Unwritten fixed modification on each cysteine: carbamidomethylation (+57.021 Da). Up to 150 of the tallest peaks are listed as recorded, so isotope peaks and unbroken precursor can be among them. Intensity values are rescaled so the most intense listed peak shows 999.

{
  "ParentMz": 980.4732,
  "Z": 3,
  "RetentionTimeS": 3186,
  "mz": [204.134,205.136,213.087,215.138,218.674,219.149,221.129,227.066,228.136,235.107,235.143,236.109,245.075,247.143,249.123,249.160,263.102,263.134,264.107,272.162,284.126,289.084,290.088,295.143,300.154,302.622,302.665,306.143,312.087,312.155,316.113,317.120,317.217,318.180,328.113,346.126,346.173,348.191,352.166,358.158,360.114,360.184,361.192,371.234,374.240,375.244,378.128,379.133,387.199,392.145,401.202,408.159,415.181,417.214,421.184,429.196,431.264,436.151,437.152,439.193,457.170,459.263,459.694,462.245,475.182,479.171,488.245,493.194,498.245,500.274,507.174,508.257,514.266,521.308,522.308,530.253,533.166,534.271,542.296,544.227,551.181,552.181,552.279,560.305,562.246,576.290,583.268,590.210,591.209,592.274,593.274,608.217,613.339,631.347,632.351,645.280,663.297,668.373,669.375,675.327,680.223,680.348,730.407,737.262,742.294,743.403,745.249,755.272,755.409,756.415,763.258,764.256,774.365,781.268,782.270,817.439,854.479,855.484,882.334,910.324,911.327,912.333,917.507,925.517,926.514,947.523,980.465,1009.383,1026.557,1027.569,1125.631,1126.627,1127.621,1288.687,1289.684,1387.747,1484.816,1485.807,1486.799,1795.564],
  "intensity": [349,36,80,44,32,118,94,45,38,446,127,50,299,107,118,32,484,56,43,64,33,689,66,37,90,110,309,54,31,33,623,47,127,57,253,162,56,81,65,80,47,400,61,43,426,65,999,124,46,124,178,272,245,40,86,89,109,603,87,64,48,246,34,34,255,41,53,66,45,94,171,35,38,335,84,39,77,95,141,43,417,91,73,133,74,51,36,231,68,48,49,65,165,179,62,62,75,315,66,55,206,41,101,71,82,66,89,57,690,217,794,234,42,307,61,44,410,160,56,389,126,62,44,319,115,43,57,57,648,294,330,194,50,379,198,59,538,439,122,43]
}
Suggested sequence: [Acetyl]-MDFDETFVAEDIPVYVTAVSFFGLGK
Confidence: very strong
Not ruled out: n/a
Error: -0.3 ppm
Backbone bonds with an ion: 18 of 25
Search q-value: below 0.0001
From protein: Sorting and assembly machinery component 50 (EmuJ_000320200, A0A068Y267)
Position in protein: 1-26
Neutral mass: 2938.398 Da
Assignments:
y(2)	204.134
y(2) isotope	205.136
internal FV-CO	219.149
internal TF-CO	221.129
internal DE-H2O	227.066
internal GLG	228.136
internal SF	235.107
internal SF isotope	236.109
internal DE	245.075
internal FV	247.143
internal TF	249.123
internal DF	263.102
internal DF isotope	264.107
internal VTA	272.162
b(2)	289.084
b(2) isotope	290.088
internal FF	295.143
internal VAE	300.154
internal AED	316.113
y(3)	317.217
internal FVA	318.180
internal DET-H2O	328.113
internal DET	346.126
internal TFV	348.191
internal FFG	352.166
internal EDI	358.158
y(4)	374.240
y(4) isotope	375.244
internal DFD	378.128
internal DFD isotope	379.133
internal FDE	392.145
a(3)	408.159
internal VAED	415.181
internal AEDI	429.196
b(3)	436.151
b(3) isotope	437.152
internal PVYV	459.263
internal FDET	493.194
internal DFDE	507.174
y(5)	521.308
y(5) isotope	522.308
b(4)-H2O	533.166
b(4)	551.181
b(4) isotope	552.181
internal PVYVT	560.305
internal PVYVTA	631.347
internal PVYVTA isotope	632.351
y(6)	668.373
y(6) isotope	669.375
b(5)	680.223
y(7)	755.409
y(7) isotope	756.415
b(6)-H2O	763.258
b(6)-H2O isotope	764.256
b(6)	781.268
b(6) isotope	782.270
y(8)	854.479
y(8) isotope	855.484
b(7)-H2O	910.324
b(7)-H2O isotope	911.327
b(7)-H2O 2nd isotope	912.333
y(9)	925.517
y(9) isotope	926.514
b(8)-H2O	1009.383
y(10)	1026.557
y(10) isotope	1027.569
y(11)	1125.631
y(11) isotope	1126.627
y(11) 2nd isotope	1127.621
y(12)	1288.687
y(12) isotope	1289.684
y(13)	1387.747
y(14)	1484.816
y(14) isotope	1485.807
y(14) 2nd isotope	1486.799

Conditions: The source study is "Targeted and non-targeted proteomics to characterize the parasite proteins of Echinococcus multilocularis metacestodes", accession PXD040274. The specimen is from Echinococcus multilocularis. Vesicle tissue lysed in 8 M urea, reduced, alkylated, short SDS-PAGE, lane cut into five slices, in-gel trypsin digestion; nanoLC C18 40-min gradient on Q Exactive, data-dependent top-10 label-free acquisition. Experimental condition: material: metacestode vesicle tissue; method: nanoLC C18, Q Exactive, data-dependent label-free. The protease here was trypsin. The fragmentation method was HCD.